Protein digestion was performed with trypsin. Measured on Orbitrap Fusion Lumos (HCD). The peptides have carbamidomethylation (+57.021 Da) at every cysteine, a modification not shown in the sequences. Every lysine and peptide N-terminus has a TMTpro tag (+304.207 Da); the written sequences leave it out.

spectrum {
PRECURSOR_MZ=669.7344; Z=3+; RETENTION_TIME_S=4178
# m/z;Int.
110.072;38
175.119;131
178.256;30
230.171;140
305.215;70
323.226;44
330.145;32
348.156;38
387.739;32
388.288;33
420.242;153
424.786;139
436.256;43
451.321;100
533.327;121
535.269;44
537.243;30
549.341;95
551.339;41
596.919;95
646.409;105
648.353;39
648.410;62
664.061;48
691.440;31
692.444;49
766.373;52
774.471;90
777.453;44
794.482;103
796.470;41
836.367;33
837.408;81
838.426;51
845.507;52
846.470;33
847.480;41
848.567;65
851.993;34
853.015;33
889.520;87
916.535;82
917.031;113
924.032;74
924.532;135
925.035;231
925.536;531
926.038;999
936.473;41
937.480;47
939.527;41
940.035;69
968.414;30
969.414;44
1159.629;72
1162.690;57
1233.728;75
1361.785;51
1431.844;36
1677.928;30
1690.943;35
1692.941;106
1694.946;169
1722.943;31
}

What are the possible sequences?
1. DLLQAAQDKLQR, 0.99

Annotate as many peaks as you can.
175.119 is y1; 848.567 is y4; 424.786 is y4++; 1162.690 is y7; 1233.728 is y8; 1361.785 is y9; 794.482 is y11++; 420.242 is b1; 533.327 is b2; 646.409 is b3; 774.471 is b4; 845.507 is b5; 1159.629 is b8; 796.470 is b9++; 853.015 is b10++; 664.061 is precursor-NH3+++; 305.215 is tag ion
Likely co-fragmented peptide: MIVECVMNNATCTR (3+), giving 537.243 is y4; 549.341 is b2; 648.410 is b3; 777.453 is b4; 836.367 is y7; 937.480 is b5